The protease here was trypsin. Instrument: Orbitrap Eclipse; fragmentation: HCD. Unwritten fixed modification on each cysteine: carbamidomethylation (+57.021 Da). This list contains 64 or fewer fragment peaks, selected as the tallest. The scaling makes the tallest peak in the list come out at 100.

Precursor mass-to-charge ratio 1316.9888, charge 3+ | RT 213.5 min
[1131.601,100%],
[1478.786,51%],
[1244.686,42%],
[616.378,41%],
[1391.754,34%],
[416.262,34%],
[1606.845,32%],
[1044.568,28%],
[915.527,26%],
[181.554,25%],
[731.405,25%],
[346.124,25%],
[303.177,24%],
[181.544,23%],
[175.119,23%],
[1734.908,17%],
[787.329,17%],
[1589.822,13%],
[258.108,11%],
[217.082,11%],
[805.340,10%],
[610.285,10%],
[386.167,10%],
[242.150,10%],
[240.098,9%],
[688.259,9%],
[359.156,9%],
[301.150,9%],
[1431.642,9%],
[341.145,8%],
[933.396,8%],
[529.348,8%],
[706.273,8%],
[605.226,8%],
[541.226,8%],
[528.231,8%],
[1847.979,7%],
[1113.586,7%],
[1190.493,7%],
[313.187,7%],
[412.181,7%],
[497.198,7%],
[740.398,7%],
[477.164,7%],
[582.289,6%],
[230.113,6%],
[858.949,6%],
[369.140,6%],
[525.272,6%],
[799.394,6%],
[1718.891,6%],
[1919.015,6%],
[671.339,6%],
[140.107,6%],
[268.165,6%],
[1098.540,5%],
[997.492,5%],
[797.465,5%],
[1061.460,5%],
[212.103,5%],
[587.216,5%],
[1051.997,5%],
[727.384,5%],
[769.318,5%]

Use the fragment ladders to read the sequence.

Precursor m/z 1316.9888, charge 3+, neutral mass 3947.945 Da.

y series | from C-terminus | start H2O + H+ (19.018):
y1 175.119: +156.101 = R
y2 303.177: +128.058 = Q
y3 416.262: +113.085 = L/I
y4 529.348: +113.086 = L/I
y5 616.378: +87.030 = S
y6 731.405: +115.027 = D
y? 915.527: +184.122 = a gap that may be A + L/I (this step gives no order)
y? 1044.568: +129.041 = E
y? 1131.601: +87.033 = S
y? 1244.686: +113.085 = L/I
y? 1391.754: +147.068 = F
y? 1478.786: +87.032 = S
y? 1606.845: +128.059 = Q
y? 1734.908: +128.063 = Q
y? 1847.979: +113.071 = L/I
y? 1919.015: +71.036 = A
Interval from the last y ion to the full peptide (MH+): 2029.94 = a gap that this step does not resolve

b ions: N-terminus first, starting mass one proton (1.007):
b2 217.082: +216.075 = a gap that may be D + T, or E + S (this step gives no order)
b3 346.124: +129.042 = E
b4 477.164: +131.040 = M
b5 605.226: +128.062 = Q
b6 706.273: +101.047 = T
b7 805.340: +99.067 = V
b8 933.396: +128.056 = Q
b9 1061.460: +128.064 = Q
b10 1190.493: +129.033 = E
b12 1431.642: +241.149 = a gap that may be L/I + Q (this step gives no order)

Across the two ladders, b 1431.642 to the complement of y 1919.015: 599.30 = a gap that this step does not resolve

The steps fix [216.075]EMQTVQQE[241.149][599.30]ALQQSFLSE[184.122]DSLLQR, where a mass stands for residues that they leave open. Any L could be I.

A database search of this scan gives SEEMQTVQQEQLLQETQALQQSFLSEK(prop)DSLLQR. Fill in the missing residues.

216.075: SE, 216.075 by calculation
241.149: QL, 241.143 by calculation
599.30: LQETQ, 599.291 by calculation
184.122: K(prop), 184.121 by calculation
The peptide's calculated mass is 3947.942 Da.

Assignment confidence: fairly high
Peak assignments:
y1	175.119
internal QT-18	212.103
b2	217.082
internal QT	230.113
internal QE-18	240.098
internal QL	242.150
internal QE	258.108
internal TQA	301.150
y2	303.177
internal QAL	313.187
internal QET-18	341.145
b3	346.124
internal QET	359.156
internal QQE	386.167
y3	416.262
b4	477.164
y4	529.348
b5-18	587.216
b5	605.226
y5	616.378
b6-18	688.259
b6	706.273
y6	731.405
b7-18	787.329
b7	805.340
y14-18(2+)	858.949
y7	915.527
b8	933.396
y8	1044.568
b9	1061.460
y9-18	1113.586
y9	1131.601
b10	1190.493
y10	1244.686
y11	1391.754
b12	1431.642
y12	1478.786
y13-17	1589.822
y13	1606.845
y14	1734.908
y15	1847.979
y16	1919.015